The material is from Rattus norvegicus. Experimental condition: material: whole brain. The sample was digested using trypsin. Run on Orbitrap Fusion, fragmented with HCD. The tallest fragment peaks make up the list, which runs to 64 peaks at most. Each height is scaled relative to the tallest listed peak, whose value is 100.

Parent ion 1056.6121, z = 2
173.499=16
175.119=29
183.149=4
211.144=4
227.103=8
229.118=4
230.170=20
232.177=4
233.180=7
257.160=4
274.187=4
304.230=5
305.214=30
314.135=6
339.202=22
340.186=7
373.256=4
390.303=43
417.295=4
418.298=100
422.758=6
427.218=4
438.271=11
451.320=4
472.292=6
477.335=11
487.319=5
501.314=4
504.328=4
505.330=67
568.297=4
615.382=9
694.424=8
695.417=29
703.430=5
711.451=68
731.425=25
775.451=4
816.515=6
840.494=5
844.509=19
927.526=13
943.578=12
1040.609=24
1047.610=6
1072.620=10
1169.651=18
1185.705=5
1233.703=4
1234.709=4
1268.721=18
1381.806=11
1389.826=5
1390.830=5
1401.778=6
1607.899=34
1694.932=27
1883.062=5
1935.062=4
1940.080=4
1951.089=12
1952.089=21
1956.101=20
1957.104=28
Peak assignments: {"175.12": "y1 +R", "274.19": "y2 +V", "373.26": "y3 +V", "501.31": "y4 +Q", "711.45": "y6 +PL", "840.49": "y7 +E", "927.53": "y8 +S", "1040.61": "y9 +L", "1169.65": "y10 +E", "1268.72": "y11 +V", "1381.81": "y12 +I", "1607.90": "y14 +PE", "1694.93": "y15 +S", "418.30": "b1 +(tmtpro)-L", "505.33": "b2 +S", "731.43": "b4 +PE", "844.51": "b5 +I", "943.58": "b6 +V", "1072.62": "b7 +E", "1185.71": "b8 +L", "1401.78": "b10 +SE", "257.16": "y2-NH3", "694.42": "y6-NH3", "487.32": "b2-H2O", "390.30": "a1", "477.34": "a2", "703.43": "a4", "816.52": "a5", "1047.61": "precursor-H2O²⁺", "183.15": "int PL-CO", "211.14": "int PL", "227.10": "int PE", "229.12": "int VE", "314.14": "int SPE", "339.20": "int PLQ", "340.19": "int PEI", "427.22": "int SPEI", "438.27": "int PLQV", "568.30": "int PEIVE", "305.21": "intact tag"}
Candidates:
  (tmtpro)-LSPEIVELSEPLQVVR, probability 0.99
Mods: a TMTpro tag on the N-terminus; Precursor error: -3.1 ppm; Share of listed intensity explained: 75%; Residues the ladder does not order: P3-E4, P11-L12